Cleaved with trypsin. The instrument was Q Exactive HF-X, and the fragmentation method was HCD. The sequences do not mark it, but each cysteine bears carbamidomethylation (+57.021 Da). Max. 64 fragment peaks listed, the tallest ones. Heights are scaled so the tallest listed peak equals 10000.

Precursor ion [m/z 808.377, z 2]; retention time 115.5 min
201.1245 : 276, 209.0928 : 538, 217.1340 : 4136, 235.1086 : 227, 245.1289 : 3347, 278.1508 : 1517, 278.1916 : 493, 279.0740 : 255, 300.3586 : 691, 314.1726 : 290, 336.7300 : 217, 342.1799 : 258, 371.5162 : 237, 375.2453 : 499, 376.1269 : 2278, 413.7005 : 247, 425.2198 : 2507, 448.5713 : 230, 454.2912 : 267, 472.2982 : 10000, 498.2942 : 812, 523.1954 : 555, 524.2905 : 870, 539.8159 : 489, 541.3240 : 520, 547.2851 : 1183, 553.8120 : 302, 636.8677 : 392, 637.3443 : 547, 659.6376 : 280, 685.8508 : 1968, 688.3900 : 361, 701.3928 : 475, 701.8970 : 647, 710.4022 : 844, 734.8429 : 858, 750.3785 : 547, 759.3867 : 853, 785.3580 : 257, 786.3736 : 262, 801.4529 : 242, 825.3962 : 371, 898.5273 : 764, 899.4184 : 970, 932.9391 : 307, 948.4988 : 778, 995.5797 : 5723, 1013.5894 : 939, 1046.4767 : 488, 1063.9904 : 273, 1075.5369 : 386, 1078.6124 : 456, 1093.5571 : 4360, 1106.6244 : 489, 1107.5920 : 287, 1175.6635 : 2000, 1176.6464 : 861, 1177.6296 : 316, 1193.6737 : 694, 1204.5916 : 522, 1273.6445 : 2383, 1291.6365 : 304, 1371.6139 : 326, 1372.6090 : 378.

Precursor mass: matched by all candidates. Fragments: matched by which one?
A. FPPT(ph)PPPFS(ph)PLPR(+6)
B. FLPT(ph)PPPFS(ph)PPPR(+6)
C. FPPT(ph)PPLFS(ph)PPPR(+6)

Which one? C, FPPT(ph)PPLFS(ph)PPPR(+6). b and y ions matched to peaks: 8 for A, 5 for B and 11 for C.

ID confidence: confident, 99%
Labelled peaks:
217.1340  a2
245.1289  b2
278.1916  y2
279.0740  PT(ph) internal
342.1799  b3
375.2453  y3
376.1269  PPT(ph) internal
425.2198  b4-H3PO4
454.2912  y4-H2O
472.2982  y4
498.2942  y9-H3PO4++
523.1954  b4
541.3240  y5-H3PO4
547.2851  y9++
685.8508  y12-H3PO4++
688.3900  y6-H3PO4
734.8429  y12++
759.3867  precursor-H3PO4++
786.3736  y6
898.5273  y8-H3PO4
995.5797  y9-H3PO4
1046.4767  b9-H3PO4
1075.5369  y9-H2O
1093.5571  y9
1273.6445  y11-H3PO4
1371.6139  y11
1372.6090  y11 iso1